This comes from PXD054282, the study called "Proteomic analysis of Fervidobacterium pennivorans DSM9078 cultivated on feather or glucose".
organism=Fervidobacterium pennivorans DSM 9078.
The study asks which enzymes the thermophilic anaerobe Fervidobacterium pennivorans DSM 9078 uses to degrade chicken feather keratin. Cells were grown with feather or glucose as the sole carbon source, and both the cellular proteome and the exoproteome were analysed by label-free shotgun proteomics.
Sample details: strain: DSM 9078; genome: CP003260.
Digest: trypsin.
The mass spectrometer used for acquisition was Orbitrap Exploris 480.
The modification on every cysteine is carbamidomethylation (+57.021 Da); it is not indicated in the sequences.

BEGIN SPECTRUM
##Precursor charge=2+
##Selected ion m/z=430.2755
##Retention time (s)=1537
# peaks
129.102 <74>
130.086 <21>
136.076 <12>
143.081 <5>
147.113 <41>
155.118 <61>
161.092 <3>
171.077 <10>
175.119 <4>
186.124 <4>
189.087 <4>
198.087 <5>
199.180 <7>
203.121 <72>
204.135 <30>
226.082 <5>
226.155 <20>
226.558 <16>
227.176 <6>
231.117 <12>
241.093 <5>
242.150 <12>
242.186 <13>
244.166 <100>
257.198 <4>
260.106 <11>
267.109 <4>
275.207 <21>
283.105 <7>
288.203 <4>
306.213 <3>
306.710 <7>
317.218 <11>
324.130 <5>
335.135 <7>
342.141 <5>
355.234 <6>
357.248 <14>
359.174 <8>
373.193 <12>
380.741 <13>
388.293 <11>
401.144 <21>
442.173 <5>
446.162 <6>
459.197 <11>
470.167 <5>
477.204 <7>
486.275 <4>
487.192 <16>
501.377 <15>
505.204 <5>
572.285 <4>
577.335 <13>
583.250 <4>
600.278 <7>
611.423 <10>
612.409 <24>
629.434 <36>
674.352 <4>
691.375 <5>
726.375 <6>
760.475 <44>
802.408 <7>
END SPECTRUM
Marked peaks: 147.11 is y1, 275.21 is y2, 388.29 is y3, 501.38 is y4, 629.43 is y5, 760.48 is y6, 380.74 is y6 2+, 231.12 is b2, 359.17 is b3, 129.10 is y1-H2O, 130.09 is y1-NH3, 257.20 is y2-H2O, 612.41 is y5-NH3, 306.71 is y5-NH3 2+, 203.12 is a2, 355.23 is int. QLL, 373.19 is int. MQL, 486.28 is int. MQLL
Putative peptide: VMQLLKK (confidence 0.99)
Mods: none; Precursor mass error: +0.4 ppm; Bond coverage: 6 of 6; Protein: Hydroxylamine reductase (hcp, H9UDV4); Location: 98-104